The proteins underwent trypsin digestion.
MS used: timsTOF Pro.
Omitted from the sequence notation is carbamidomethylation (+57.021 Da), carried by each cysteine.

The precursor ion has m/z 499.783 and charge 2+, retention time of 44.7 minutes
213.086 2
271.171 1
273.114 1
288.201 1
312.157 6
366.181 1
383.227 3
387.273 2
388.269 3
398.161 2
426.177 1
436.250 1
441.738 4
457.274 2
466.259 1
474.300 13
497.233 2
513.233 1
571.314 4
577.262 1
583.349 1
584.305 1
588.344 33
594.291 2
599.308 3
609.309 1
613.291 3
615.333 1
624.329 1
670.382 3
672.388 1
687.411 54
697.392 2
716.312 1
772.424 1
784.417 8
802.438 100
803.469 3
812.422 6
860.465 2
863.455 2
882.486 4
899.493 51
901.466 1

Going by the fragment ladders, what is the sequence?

The precursor has m/z 499.783 and charge 2+, which gives a neutral mass of 997.551 Da.

y ladder (C-terminus first), start = water + proton (19.018):
y2 288.201: +269.183 = perhaps L/I + R (order unknown)
y3 387.273: +99.072 = V
y4 474.300: +87.027 = S
y5 588.344: +114.044 = N
y6 687.411: +99.067 = V
y7 802.438: +115.027 = D
y8 899.493: +97.055 = P
Delta mass, final y ion to intact peptide (MH+): 99.07 = V

So far the sequence reads VPDVNSV[gap 269.183], with masses in place of the unread parts.

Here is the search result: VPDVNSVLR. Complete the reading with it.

LR accounts for the 269.183 gap (calc. 269.185).
Its calculated mass is 997.556 Da, and the precursor gives 997.551.

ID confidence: confident, 99%
Explained peaks:
213.086 → int(PD)
271.171 → y2-NH3
288.201 → y2
312.157 → b3
387.273 → y3
441.738 → y8-NH3^2+
457.274 → y4-NH3
474.300 → y4
571.314 → y5-NH3
588.344 → y5
594.291 → b6-H2O
670.382 → y6-NH3
687.411 → y6
784.417 → y7-H2O
802.438 → y7
899.493 → y8